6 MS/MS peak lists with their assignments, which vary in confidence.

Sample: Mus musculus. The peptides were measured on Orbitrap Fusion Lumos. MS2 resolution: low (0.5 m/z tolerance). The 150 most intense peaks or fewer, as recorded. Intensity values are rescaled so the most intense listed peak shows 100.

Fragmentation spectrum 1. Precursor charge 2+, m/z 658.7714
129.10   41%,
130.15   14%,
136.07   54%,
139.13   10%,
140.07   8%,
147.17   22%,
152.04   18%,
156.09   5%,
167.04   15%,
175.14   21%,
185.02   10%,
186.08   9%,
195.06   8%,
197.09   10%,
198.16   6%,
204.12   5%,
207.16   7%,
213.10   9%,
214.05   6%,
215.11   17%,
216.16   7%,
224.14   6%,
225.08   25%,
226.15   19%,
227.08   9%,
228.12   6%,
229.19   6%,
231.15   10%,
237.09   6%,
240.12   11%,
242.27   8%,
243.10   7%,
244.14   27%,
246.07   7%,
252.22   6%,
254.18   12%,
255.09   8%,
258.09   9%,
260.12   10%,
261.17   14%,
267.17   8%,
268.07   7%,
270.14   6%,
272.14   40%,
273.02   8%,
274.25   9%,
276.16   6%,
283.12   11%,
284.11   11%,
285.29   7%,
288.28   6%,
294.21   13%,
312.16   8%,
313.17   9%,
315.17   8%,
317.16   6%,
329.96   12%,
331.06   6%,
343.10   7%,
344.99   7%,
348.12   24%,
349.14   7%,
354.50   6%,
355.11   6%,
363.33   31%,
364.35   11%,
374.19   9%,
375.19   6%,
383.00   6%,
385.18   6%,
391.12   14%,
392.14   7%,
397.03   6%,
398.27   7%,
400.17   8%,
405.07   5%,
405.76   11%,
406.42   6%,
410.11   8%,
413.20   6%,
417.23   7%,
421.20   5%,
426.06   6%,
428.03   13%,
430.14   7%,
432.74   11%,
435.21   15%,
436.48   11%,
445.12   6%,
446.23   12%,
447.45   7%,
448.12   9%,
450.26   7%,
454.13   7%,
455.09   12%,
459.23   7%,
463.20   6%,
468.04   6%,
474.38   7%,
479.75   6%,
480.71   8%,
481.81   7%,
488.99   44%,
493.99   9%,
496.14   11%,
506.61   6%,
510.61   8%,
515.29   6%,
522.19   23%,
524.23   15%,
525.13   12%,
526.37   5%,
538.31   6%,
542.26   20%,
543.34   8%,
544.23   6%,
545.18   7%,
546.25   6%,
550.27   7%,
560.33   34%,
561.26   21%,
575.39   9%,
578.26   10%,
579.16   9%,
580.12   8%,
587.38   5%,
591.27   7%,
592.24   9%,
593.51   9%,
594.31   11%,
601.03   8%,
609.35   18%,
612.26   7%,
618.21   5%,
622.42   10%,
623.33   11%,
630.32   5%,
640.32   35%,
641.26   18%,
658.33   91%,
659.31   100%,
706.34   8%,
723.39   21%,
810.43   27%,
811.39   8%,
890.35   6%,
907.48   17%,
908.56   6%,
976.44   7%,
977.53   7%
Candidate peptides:
1. ELS(+79.97)PSNSSSSNK, 99%
PTMs: phosphorylation on S3; Monoisotopic mass: 1315.5293 Da; Protein match: Zinc finger protein 318 (Znf318, Q99PP2); Neutral mass: 1315.528 Da; Residues the ladder does not order: E1-S3
What each peak is: y(1)-18 = 129.10, y(1) = 147.17, a(2) = 215.11, y(2) = 261.17, b(3)-98 = 312.16, y(3) = 348.12, b(3) = 410.11, y(4) = 435.21, y(10)-98(2+) = 488.99, y(5) = 522.19, b(5) = 594.31, y(6) = 609.35, y(7) = 723.39, y(8) = 810.43, y(8) iso1 = 811.39, y(9) = 907.48, y(9) iso1 = 908.56, y(10)-98 = 976.44

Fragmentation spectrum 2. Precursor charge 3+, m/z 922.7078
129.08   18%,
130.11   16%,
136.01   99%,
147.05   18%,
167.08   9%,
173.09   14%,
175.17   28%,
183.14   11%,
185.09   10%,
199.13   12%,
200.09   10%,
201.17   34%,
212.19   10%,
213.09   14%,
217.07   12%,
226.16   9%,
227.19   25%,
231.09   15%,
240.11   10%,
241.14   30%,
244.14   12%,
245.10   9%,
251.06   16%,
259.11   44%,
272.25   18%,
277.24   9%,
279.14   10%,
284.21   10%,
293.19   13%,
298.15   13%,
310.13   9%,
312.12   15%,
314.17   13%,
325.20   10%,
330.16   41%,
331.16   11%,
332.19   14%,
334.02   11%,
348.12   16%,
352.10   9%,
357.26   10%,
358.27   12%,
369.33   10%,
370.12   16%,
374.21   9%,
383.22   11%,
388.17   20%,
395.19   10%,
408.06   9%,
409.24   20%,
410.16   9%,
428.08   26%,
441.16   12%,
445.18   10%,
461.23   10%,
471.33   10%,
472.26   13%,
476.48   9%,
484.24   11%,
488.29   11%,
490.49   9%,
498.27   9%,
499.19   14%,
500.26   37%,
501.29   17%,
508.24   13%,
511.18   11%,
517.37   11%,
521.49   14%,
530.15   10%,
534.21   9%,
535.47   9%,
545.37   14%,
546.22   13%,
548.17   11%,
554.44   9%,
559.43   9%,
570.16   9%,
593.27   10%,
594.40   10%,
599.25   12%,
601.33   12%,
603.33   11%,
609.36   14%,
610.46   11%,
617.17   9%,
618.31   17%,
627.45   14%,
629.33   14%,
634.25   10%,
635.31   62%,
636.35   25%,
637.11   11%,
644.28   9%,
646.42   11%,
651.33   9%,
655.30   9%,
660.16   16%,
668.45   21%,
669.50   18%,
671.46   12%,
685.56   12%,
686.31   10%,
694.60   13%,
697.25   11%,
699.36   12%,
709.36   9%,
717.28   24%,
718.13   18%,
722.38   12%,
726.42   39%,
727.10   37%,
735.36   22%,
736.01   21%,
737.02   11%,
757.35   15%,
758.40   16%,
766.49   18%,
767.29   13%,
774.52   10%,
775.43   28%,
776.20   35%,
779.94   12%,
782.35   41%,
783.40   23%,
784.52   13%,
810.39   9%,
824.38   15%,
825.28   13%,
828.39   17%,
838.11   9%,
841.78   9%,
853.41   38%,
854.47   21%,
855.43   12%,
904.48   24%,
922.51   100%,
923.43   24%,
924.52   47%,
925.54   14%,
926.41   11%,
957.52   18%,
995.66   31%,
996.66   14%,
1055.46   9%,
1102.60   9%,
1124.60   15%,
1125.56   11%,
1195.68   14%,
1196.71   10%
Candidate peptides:
1. AQNS(+79.97)TDSAAEEEEEAEAAAFPEAYR, 55%
2. AQNST(+79.97)DSAAEEEEEAEAAAFPEAYR, 35%
3. AQNSTDS(+79.97)AAEEEEEAEAAAFPEAYR, 10%
Same sequence; the site is what is uncertain.
Protein match: Brain-enriched guanylate kinase-associated protein (Begain, Q68EF6); Neutral mass: 2765.102 Da
What each peak is for the leading candidate: immonium Y = 136.01, y(1) = 175.17, b(2)-17 = 183.14, b(3) = 314.17, b(4)-98 = 383.22, y(3) = 409.24, b(5)-98 = 484.24, b(6)-98 = 599.25, y(5)-17 = 618.31, y(5) = 635.31, y(5) iso1 = 636.35, b(6) = 697.25, y(13)(2+) = 727.10, b(8)-98 = 757.35, y(6) = 782.35, y(6) iso1 = 783.40, b(9)-98 = 828.39, y(7) = 853.41, y(7) iso1 = 854.47, y(9) = 995.66, y(9) iso1 = 996.66, b(10) = 1055.46, y(10) = 1124.60, y(10) iso1 = 1125.56, y(11) = 1195.68, y(11) iso1 = 1196.71

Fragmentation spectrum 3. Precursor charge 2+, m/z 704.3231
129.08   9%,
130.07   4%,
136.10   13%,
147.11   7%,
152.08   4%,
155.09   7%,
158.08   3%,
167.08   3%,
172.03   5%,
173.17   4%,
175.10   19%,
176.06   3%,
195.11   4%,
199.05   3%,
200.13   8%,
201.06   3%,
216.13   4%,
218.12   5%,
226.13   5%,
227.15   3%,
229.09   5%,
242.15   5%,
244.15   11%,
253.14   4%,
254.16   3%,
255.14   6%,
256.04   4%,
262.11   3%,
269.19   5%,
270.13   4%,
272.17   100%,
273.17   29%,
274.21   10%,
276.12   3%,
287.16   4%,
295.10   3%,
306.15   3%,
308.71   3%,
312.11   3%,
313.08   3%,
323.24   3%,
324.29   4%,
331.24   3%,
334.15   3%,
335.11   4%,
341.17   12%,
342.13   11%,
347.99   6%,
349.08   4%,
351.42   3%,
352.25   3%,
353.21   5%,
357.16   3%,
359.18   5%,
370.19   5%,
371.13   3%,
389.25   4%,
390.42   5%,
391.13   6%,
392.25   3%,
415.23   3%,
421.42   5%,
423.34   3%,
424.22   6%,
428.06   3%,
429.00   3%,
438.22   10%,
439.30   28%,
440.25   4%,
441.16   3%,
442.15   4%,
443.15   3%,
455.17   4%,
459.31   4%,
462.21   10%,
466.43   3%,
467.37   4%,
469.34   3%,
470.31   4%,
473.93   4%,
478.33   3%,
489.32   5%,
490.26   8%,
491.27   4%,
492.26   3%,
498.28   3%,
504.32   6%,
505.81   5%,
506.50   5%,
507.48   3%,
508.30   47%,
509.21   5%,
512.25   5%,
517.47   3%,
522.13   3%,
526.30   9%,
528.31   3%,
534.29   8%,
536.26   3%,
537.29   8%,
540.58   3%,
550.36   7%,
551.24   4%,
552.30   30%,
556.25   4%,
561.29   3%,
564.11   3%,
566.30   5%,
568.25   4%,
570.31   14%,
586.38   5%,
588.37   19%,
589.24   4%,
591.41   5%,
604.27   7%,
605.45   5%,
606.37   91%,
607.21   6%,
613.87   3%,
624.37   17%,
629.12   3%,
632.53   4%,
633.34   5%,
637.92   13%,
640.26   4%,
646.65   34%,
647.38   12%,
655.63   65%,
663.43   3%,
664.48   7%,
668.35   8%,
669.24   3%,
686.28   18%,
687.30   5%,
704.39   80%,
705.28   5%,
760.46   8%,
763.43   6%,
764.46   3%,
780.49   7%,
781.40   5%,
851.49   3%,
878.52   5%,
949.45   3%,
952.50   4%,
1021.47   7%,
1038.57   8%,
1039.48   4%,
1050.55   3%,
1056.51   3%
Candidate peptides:
1. QASATAPGRES(+79.97)PR, 99%
PTMs: phosphorylation on S11; Monoisotopic mass: 1406.6304 Da; Protein match: Protein bassoon (Bsn, O88737); Neutral mass: 1406.632 Da; Residues the ladder does not order: Q1-A2, A6-E10
What each peak is: y(1) = 175.10, b(2) = 200.13, b(3)-18 = 269.19, y(2) = 272.17, b(3) = 287.16, b(4)-17 or y(3)-98 = 341.17, y(3) = 439.30, y(3) iso1 = 440.25, b(5)-17 = 442.15, b(5) = 459.31, y(4)-98 = 470.31, y(10)-18(2+) = 552.30, precursor-98(2+) = 655.63, y(7)-98 = 780.49, y(8)-98 = 851.49, y(8) = 949.45, b(11)-98 = 1038.57, b(11)-98 iso1 = 1039.48, y(9) = 1050.55

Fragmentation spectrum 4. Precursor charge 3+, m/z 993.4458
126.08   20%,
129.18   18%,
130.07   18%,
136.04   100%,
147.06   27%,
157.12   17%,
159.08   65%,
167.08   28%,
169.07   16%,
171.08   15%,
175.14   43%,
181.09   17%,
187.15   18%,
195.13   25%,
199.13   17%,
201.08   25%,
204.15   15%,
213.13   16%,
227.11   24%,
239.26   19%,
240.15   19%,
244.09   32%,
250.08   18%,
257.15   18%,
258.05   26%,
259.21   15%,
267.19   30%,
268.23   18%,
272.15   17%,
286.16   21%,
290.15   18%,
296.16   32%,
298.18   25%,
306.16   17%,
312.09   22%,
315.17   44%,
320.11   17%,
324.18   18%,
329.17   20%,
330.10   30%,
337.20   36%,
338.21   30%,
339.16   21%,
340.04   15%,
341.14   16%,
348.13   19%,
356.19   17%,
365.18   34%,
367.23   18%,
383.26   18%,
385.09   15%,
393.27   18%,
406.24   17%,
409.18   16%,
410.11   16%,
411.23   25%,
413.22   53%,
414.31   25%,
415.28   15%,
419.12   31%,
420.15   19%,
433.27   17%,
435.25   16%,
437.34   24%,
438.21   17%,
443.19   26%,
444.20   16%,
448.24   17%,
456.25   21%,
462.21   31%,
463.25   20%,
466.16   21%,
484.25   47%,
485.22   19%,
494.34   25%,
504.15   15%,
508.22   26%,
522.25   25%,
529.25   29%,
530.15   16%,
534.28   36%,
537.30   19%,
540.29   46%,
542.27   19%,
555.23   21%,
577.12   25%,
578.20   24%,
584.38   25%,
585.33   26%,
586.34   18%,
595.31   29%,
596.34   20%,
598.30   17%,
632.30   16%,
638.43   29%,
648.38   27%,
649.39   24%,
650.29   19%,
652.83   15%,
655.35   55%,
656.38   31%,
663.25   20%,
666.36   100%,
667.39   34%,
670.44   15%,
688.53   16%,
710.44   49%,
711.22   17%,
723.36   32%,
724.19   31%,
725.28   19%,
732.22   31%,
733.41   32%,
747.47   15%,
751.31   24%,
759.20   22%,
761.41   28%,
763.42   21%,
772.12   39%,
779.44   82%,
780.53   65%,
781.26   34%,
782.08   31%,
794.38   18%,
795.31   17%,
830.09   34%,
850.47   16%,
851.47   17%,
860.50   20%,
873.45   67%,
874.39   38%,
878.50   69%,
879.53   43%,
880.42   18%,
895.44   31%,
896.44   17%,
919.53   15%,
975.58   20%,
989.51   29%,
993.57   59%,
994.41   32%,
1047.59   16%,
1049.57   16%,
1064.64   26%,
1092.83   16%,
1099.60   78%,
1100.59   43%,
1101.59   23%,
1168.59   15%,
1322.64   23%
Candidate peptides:
1. EHAQEAIVWQQPPPTS(+79.97)PEPLEDEDR, 90%
2. EHAQEAIVWQQPPPT(+79.97)SPEPLEDEDR, 10%
Same sequence; the site is what is uncertain.
PTMs: phosphorylation on S16; Monoisotopic mass: 2977.3131 Da; Protein match: Protein phosphatase 1 regulatory subunit 16A (Ppp1r16a, Q923M0); Neutral mass: 2977.316 Da; Residues the ladder does not order: E1-H2, A3-Q4, P12-S16, P17-E18, P19-L20
What each peak is for the leading candidate: y(1)-18 = 157.12, immonium W = 159.08, y(1) = 175.14, b(2) = 267.19, y(2)-18 = 272.15, y(2) = 290.15, b(5)(2+) = 298.18, y(3) = 419.12, b(4)-18 = 448.24, b(4) = 466.16, y(4) = 534.28, b(5) = 595.31, y(5) = 663.25, b(6) = 666.36, b(6) iso1 = 667.39, b(7)-18 = 761.41, b(7) = 779.44, y(14)(2+) = 830.09, b(8)-18 = 860.50, y(7) = 873.45, y(7) iso1 = 874.39, b(8) = 878.50, b(8) iso1 = 879.53, b(9)-17 = 1047.59, b(9) = 1064.64, y(9) = 1099.60, y(10)-98 = 1168.59

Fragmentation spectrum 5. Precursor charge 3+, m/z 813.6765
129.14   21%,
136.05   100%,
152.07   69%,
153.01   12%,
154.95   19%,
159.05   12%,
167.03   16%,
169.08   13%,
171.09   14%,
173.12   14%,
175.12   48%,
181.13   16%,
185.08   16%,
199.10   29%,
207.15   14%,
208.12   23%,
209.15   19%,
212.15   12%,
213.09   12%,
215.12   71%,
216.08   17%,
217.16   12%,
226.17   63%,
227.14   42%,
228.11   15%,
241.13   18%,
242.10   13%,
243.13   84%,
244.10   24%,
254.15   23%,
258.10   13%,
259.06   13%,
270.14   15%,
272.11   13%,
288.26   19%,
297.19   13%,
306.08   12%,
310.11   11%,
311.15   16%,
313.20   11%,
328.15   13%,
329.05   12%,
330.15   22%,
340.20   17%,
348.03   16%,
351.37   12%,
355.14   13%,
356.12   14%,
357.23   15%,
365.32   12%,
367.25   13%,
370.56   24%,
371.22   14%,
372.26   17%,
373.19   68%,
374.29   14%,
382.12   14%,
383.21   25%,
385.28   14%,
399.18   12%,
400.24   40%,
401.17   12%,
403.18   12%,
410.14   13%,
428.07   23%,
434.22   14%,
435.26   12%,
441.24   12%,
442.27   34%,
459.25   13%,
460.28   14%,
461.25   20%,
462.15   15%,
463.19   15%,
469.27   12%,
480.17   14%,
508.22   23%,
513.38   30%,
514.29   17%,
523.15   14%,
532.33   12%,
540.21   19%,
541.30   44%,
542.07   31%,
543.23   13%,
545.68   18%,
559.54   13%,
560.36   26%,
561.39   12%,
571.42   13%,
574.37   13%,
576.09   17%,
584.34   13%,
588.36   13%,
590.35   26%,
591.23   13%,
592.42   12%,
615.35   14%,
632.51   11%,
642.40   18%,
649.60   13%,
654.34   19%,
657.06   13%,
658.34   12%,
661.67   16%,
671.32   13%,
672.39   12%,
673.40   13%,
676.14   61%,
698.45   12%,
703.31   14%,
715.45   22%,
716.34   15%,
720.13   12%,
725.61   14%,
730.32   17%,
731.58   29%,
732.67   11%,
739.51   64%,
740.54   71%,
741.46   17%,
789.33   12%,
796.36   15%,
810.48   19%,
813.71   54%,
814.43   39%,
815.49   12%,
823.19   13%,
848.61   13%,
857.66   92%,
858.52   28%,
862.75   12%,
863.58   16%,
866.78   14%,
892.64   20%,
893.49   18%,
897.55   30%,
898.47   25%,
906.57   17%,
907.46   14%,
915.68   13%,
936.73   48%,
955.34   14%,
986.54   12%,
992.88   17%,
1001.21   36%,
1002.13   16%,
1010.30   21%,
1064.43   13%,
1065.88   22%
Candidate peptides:
1. LEESASFESLS(+79.97)PSSRPDS(+79.97)PTR, 80%
2. LEESASFES(+79.97)LSPSSRPDS(+79.97)PTR, 5%
Same sequence; the site is what is uncertain.
Protein match: Adenomatous polyposis coli protein (Apc, Q61315); Neutral mass: 2438.008 Da
What each peak is for the leading candidate: y(1) = 175.12, a(2) = 215.12, b(2) = 243.13, b(3) = 372.26, y(3) = 373.19, y(3) iso1 = 374.29, y(4)-98 = 442.27, b(4) = 459.25, y(4) = 540.21, y(10)-98(2+) = 541.30, y(10)(2+) = 590.35, y(6)-98 = 654.34, y(12)(2+) = 730.32, y(7)-98 = 810.48, y(8)-98 = 897.55

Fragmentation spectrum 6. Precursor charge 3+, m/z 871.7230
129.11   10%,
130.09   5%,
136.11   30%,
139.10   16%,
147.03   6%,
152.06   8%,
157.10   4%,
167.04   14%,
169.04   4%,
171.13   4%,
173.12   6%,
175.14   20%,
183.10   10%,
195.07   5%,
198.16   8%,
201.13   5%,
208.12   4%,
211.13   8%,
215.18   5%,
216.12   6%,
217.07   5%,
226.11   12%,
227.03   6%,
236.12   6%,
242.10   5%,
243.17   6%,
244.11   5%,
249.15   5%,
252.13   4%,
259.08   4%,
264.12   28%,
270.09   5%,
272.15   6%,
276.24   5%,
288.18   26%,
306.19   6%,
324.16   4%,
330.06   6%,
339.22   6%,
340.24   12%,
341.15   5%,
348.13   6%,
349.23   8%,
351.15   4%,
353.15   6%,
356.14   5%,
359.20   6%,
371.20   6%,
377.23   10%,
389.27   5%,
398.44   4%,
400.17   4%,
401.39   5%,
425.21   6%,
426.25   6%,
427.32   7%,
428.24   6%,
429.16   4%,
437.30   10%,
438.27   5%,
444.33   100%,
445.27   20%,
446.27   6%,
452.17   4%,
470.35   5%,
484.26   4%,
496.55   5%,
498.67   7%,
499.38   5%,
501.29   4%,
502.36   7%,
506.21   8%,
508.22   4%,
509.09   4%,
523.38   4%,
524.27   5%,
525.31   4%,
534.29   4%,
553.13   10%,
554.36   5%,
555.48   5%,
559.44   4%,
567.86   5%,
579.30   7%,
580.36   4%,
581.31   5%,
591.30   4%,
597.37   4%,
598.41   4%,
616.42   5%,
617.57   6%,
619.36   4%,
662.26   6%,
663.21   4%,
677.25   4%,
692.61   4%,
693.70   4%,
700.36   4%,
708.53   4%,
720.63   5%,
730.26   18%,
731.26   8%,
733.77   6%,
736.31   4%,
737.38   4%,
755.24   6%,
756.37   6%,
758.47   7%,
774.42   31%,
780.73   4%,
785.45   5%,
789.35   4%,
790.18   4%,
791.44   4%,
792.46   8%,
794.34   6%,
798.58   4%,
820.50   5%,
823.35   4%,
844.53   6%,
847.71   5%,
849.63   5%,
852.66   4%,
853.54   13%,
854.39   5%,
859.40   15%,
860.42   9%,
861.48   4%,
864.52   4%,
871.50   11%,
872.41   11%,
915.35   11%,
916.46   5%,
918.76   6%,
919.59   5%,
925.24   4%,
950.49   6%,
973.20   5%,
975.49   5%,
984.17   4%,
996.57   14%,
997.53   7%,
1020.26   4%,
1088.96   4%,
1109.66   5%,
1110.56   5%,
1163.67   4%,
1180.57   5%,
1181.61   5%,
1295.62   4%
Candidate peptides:
1. SSS(+79.97)PPIEIQQNGDALHENGDPATR, 70%
2. SS(+79.97)SPPIEIQQNGDALHENGDPATR, 15%
3. S(+79.97)SSPPIEIQQNGDALHENGDPATR, 10%
Same sequence; the site is what is uncertain.
Protein match: NEDD4-like E3 ubiquitin-protein ligase WWP1 (Wwp1, Q8BZZ3); Neutral mass: 2612.147 Da
What each peak is for the leading candidate: y(1) or b(2) = 175.14, y(2) = 276.24, y(4) = 444.33, y(4) iso1 = 445.27, y(6) = 616.42, y(7) = 730.26, y(7) iso1 = 731.26, y(8) = 859.40, y(8) iso1 = 860.42, b(18)-98(2+) = 950.49, y(9) = 996.57, y(9) iso1 = 997.53, y(10) = 1109.66, y(11) = 1180.57, y(12) = 1295.62